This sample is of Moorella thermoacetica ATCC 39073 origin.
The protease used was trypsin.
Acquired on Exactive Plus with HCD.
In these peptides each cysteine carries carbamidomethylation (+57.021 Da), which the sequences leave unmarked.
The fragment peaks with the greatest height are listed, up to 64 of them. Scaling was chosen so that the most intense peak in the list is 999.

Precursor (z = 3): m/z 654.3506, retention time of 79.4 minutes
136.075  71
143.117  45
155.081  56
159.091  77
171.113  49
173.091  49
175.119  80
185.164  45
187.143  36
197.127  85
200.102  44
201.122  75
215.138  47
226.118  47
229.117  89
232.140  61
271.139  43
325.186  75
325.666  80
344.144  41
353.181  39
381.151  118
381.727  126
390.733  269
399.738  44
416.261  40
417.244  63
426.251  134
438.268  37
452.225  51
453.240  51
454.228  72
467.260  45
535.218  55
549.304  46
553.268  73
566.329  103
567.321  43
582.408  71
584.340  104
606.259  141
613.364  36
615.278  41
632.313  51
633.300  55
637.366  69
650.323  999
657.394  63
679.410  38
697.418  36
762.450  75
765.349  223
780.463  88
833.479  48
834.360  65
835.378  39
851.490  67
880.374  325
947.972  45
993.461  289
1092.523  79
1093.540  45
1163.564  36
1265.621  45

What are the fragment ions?
175.119	y1
232.140	y2
452.225	y4
553.268	y5
650.323	y6
325.666	y6++
765.349	y7
880.374	y8
993.461	y9
1092.523	y10
1163.564	y11
200.102	b2
271.139	b3
584.340	b6
697.418	b7
632.313	y6-H2O
633.300	y6-NH3
353.181	b4-NH3
453.240	b5-H2O
454.228	b5-NH3
566.329	b6-H2O
679.410	b7-H2O
780.463	b8-H2O
851.490	b9-H2O
143.117	int(AV-CO)
155.081	int(TA-H2O)
171.113	int(AV)
173.091	int(TA)
187.143	int(TI-CO)
197.127	int(TI-H2O)
201.122	int(VT)
215.138	int(TI)
229.117	int(LD)
344.144	int(LDD)
136.075	imm. Y

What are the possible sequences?
QAAVTILTAVLDDPTGYGR
Assignment confidence: 0.99

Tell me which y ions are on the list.
y1, y2, y4, y5, y6, y7, y8, y9, y10 and y11.

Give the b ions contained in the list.
b2, b3, b6 and b7.

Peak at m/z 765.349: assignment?
The identity of the m/z 765.349 peak is y7: the last 7 residues (DPTGYGR), charge 1+.

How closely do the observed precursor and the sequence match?
Compared with the calculated m/z (654.3495), the error amounts to +1.7 ppm.